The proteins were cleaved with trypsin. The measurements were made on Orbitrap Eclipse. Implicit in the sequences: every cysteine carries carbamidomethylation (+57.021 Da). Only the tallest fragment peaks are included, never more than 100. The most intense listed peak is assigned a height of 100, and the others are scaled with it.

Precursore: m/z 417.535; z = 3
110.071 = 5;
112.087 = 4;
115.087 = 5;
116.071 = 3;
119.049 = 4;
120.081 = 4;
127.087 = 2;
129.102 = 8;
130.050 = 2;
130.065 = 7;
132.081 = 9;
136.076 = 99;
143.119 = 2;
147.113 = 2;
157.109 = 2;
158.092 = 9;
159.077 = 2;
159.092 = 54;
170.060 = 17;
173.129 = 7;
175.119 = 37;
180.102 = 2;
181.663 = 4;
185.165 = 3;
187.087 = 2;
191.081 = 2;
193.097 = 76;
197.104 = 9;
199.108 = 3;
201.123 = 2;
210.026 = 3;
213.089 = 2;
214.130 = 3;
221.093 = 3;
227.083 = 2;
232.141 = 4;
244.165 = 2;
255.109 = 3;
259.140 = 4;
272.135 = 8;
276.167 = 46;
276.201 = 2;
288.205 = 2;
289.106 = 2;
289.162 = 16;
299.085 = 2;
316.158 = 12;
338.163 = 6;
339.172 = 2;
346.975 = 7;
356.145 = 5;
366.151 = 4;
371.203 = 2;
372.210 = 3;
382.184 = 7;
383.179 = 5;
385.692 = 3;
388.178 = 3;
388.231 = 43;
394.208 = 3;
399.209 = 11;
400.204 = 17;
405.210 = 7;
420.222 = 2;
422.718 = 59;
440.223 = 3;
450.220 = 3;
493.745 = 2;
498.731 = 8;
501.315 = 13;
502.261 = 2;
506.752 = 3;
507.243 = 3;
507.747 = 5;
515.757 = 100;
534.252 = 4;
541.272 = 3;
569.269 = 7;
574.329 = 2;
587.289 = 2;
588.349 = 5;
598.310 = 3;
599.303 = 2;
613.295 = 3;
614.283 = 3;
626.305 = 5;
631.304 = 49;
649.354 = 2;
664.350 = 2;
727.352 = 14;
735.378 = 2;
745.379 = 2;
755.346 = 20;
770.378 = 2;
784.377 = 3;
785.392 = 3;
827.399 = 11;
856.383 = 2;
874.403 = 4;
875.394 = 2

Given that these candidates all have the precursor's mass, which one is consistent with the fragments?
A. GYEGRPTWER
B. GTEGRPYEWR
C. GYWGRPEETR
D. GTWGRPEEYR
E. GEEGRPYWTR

Candidate C, GYWGRPEETR. b and y ions matched to peaks: 4 for A, 2 for B, 10 for C, 3 for D and 2 for E.

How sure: secure
Interpreted peaks:
175.119 y1+ +R
276.167 y2+ +T
405.210 y3+ +E
534.252 y4+ +E
631.304 y5+ +P
316.158 y5++
394.208 y6++ +R
422.718 y7++ +G
515.757 y8++ +W
221.093 b2+ +GY
157.109 y1-H2O+
158.092 y1-NH3+
259.140 y2-NH3+
613.295 y5-H2O+
614.283 y5-NH3+
770.378 y6-NH3+
385.692 y6-NH3++
827.399 y7-NH3+
506.752 y8-H2O++
507.243 y8-NH3++
193.097 a2+
214.130 int. GR
356.145 int. PEE
440.223 int. GRPE
112.087 imm(R-NH3)
136.076 imm(Y)
159.092 imm(W)